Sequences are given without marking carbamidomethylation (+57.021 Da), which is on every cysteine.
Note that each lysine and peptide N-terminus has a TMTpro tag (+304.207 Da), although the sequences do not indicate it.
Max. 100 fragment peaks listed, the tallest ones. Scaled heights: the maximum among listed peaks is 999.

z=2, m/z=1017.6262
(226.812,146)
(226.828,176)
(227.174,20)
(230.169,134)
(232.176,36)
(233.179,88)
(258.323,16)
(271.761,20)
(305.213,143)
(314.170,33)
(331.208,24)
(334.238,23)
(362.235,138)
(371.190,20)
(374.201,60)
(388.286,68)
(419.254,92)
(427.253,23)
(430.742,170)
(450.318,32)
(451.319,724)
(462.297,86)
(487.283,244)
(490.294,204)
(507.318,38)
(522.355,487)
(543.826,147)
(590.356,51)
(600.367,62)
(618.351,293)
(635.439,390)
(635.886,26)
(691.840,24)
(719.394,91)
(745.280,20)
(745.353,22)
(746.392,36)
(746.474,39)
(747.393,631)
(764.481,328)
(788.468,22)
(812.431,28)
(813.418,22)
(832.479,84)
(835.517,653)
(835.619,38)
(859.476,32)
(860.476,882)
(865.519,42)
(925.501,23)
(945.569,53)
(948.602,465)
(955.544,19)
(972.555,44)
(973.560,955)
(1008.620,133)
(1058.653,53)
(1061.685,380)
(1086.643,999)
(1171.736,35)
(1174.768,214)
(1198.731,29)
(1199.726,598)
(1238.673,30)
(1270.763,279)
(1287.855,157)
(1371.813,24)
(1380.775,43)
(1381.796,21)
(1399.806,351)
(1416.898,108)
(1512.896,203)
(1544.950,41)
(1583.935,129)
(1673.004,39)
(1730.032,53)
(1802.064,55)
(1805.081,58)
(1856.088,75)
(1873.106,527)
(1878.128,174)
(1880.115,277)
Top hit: GGAQELLLLAELAK
Est. probability: 99%
Alternative assignments: -
Chemical formula: C80[13C]14H162N18[15N]4O26
Calculated mass: 2033.2382 Da
Precursor mass error: -0.2 ppm
Matched intensity: 77%
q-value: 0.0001
Species: Bdellovibrio bacteriovorus
Precursor neutral mass: 2033.238 Da
Peak assignments: 451.319 -> y1; 522.355 -> y2; 635.439 -> y3; 764.481 -> y4; 835.517 -> y5; 948.602 -> y6; 1061.685 -> y7; 1174.768 -> y8; 1287.855 -> y9; 1416.898 -> y10; 1544.950 -> y11; 1673.004 -> y13; 362.235 -> b1; 419.254 -> b2; 490.294 -> b3; 618.351 -> b4; 747.393 -> b5; 860.476 -> b6; 973.560 -> b7; 1086.643 -> b8; 1199.726 -> b9; 1270.763 -> b10; 1399.806 -> b11; 1512.896 -> b12; 1583.935 -> b13; 746.474 -> y4-H2O; 955.544 -> b7-H2O; 1381.796 -> b11-H2O; 334.238 -> a1; 462.297 -> a3; 590.356 -> a4; 719.394 -> a5; 832.479 -> a6; 945.569 -> a7; 1058.653 -> a8; 1171.736 -> a9; 1371.813 -> a11; 1008.620 -> precursor-H2O++; 227.174 -> LL internal; 314.170 -> LAE internal; 371.190 -> QEL internal; 427.253 -> LLAE internal; 305.213 -> cleaved tag

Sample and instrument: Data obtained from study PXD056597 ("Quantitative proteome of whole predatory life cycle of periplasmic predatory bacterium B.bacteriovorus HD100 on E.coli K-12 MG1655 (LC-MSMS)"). Species sampled: Bdellovibrio bacteriovorus HD100. The sample: strain: HD100 and K-12 MG1655; material: cell pellet; genotype: wild type; medium: Ca/HEPES buffer. The proteins had been digested by trypsin. Acquired on Orbitrap Fusion Lumos.